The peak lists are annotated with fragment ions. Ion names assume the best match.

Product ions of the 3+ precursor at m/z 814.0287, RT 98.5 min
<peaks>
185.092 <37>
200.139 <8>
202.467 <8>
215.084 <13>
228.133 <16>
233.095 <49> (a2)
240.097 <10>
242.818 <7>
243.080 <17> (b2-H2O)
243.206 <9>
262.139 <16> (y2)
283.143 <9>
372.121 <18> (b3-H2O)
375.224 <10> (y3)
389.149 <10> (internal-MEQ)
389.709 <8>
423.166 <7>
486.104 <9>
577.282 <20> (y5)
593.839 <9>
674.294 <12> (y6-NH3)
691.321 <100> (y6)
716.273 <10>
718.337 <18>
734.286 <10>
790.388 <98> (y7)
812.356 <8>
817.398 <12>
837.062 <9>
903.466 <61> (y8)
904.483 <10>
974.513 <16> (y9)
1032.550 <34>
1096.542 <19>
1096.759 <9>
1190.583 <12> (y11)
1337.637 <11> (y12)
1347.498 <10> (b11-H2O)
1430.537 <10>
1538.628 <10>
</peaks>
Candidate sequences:
  EMEQNNGHYFDTAIVNSDLDK, probability 90%
PTMs: none; Calculated monoisotopic mass: 2439.0649 Da; Precursor mass error: -0.2 ppm; Explained intensity: 60%; Protein match: Protein PALS1 (Pals1, Q9JLB2); Observed mass: 2439.064 Da

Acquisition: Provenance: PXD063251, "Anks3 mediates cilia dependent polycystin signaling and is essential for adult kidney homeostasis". Taxon: Mus musculus. The digesting enzyme was trypsin. The mass spectrometer was Q Exactive Plus.